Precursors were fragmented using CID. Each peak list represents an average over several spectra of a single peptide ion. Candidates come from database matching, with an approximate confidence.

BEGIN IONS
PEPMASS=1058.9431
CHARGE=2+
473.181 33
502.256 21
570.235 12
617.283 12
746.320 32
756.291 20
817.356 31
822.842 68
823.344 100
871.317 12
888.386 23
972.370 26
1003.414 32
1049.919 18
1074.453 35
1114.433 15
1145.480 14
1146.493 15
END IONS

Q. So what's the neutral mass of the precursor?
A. M = (m/z − 1.00728) × 2 = 2115.872 Da.

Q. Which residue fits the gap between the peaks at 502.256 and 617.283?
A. The difference is 115.027, which corresponds to aspartate (D), residue mass 115.027.

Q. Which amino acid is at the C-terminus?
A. K, that is, lysine.

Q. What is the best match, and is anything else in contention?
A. {"LDDEPADDTAADAAEDSGNPK": "confident, 99%"}

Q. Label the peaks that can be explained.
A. [(473.181, "b4"), (502.256, "y5"), (570.235, "b5"), (617.283, "y6"), (746.320, "y7"), (756.291, "b7"), (817.356, "y8"), (822.842, "y17(2+)"), (823.344, "y17(2+)+i"), (871.317, "b8"), (888.386, "y9"), (972.370, "b9"), (1003.414, "y10"), (1049.919, "parent-H2O(2+)"), (1074.453, "y11"), (1114.433, "b11"), (1145.480, "y12"), (1146.493, "y12+i")]